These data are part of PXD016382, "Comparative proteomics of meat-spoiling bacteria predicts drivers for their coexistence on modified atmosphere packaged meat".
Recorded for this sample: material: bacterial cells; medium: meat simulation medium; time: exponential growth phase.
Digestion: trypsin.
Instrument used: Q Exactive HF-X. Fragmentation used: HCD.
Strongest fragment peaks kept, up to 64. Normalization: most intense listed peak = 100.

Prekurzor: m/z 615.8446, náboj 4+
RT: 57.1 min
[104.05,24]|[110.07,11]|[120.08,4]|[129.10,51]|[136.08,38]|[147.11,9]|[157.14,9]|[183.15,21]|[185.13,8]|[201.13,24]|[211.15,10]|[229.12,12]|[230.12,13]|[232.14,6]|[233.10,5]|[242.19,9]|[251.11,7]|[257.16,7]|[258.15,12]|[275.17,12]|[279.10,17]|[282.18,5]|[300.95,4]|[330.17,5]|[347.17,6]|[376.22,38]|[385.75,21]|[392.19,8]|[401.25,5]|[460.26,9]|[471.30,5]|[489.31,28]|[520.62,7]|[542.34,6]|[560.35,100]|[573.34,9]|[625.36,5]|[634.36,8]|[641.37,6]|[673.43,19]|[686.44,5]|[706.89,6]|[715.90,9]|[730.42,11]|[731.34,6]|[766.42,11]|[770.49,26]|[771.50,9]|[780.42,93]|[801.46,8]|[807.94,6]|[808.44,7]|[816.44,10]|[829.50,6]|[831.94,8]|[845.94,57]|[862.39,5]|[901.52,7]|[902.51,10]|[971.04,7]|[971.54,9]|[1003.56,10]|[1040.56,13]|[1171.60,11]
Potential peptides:
1. YDIKPLVTLSHYEMPIALTQK, 99%
Modified residues: none | Elemental formula: C114H182N26O32S | Bonds covered: 15 of 20 | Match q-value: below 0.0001 | Stretches of unproven order: Y1-D2, P5-L6, T8-H11
Annotation: 104.05 = M immonium, 110.07 = H immonium, 129.10 = y1-H2O, 136.08 = Y immonium, 147.11 = y1, 157.14 = IA-CO internal, 183.15 = PL-CO internal, 185.13 = IA internal, 201.13 = VT internal, 211.15 = PL internal, 229.12 = DI internal, 230.12 = TQ internal, 242.19 = IK internal, 251.11 = a2, 257.16 = y2-H2O, 258.15 = y2-NH3, 275.17 = y2, 279.10 = b2, 282.18 = PIA internal, 376.22 = y3, 385.75 = y7 2+, 392.19 = b3, 471.30 = y4-H2O, 489.31 = y4, 520.62 = b13 3+, 542.34 = y5-H2O, 560.35 = y5, 625.36 = b11-H2O 2+, 634.36 = b11 2+, 673.43 = y6, 706.89 = b12-H2O 2+, 715.90 = b12 2+, 730.42 = b6, 770.49 = y7, 780.42 = b13 2+, 816.44 = y14 2+, 829.50 = b7, 845.94 = b14 2+, 901.52 = y8, 971.04 = y17 2+, 971.54 = y17 2+ M+1